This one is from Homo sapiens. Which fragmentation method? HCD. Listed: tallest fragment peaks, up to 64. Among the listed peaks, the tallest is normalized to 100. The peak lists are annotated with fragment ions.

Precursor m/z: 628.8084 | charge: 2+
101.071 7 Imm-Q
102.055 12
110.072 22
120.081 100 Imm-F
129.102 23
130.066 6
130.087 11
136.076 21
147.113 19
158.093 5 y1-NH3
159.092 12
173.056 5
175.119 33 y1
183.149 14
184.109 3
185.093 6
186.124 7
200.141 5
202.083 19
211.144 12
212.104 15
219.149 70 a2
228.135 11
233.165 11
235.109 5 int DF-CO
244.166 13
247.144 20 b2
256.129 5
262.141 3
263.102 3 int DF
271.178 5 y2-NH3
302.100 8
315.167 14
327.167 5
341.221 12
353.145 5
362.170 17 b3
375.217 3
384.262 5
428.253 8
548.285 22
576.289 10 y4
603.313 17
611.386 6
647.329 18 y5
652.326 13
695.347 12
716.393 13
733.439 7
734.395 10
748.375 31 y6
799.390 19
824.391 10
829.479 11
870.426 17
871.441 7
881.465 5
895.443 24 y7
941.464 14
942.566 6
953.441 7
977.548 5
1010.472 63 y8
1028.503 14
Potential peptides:
* FVDFTAQC(cam)LR 0.99
Mods: carbamidomethylation on C8
Formula: C56H85N15O16S
Calculated monoisotopic mass: 1255.6019 Da
Error: +0.2 ppm
Explained intensity: 44%
Protein match: Dual specificity mitogen-activated protein kinase kinase 3 (MAP2K3, P46734)
Protein positions: 298-307
Order not shown by the fragments: F1-V2, Q7-L9